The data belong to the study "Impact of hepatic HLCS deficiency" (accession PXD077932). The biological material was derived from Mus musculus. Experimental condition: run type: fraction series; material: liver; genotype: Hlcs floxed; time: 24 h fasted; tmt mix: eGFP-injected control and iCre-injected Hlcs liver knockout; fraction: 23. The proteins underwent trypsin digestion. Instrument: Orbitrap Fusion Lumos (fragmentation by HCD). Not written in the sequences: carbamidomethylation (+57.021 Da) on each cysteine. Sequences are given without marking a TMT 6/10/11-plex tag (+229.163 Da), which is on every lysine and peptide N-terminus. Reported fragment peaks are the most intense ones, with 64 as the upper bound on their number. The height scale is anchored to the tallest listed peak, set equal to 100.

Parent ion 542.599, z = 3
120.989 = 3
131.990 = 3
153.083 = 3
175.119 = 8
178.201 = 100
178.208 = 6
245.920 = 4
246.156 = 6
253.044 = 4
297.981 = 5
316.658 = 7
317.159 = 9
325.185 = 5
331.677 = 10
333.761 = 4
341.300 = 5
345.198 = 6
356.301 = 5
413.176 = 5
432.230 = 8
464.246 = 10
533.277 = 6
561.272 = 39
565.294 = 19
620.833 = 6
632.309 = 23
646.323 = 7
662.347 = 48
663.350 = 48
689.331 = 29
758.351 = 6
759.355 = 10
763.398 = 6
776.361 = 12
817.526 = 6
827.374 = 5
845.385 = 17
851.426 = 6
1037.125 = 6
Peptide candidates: {"DSEAGSSTPTTSTR": 0.99}
Mods: only the fixed ones
Formula: C61[13C]4H109N18[15N]O29
Matched intensity: 48%
Protein match: SWI/SNF-related matrix-associated actin-dependent regulator of chromatin subfamily A member 4 (Smarca4, Q3TKT4)
Protein positions: 1383-1396
Protein's organism: Mus musculus
Stretches of unproven order: T11-T13
Peak assignments:
120.989 = 3 "?"
131.990 = 3 "?"
153.083 = 3 "?"
175.119 = 8 "y1"
178.201 = 100 "?"
178.208 = 6 "?"
245.920 = 4 "?"
246.156 = 6 "?"
253.044 = 4 "?"
297.981 = 5 "?"
316.658 = 7 "?"
317.159 = 9 "?"
325.185 = 5 "?"
331.677 = 10 "y6(2+)"
333.761 = 4 "?"
341.300 = 5 "?"
345.198 = 6 "b1"
356.301 = 5 "?"
413.176 = 5 "?"
432.230 = 8 "b2"
464.246 = 10 "y4"
533.277 = 6 "a3"
561.272 = 39 "b3"
565.294 = 19 "y5"
620.833 = 6 "?"
632.309 = 23 "b4"
646.323 = 7 "?"
662.347 = 48 "y6"
663.350 = 48 "?"
689.331 = 29 "b5"
758.351 = 6 "b6-H2O"
759.355 = 10 "?"
763.398 = 6 "y7"
776.361 = 12 "b6"
817.526 = 6 "?"
827.374 = 5 "?"
845.385 = 17 "b7-H2O"
851.426 = 6 "?"
1037.125 = 6 "?"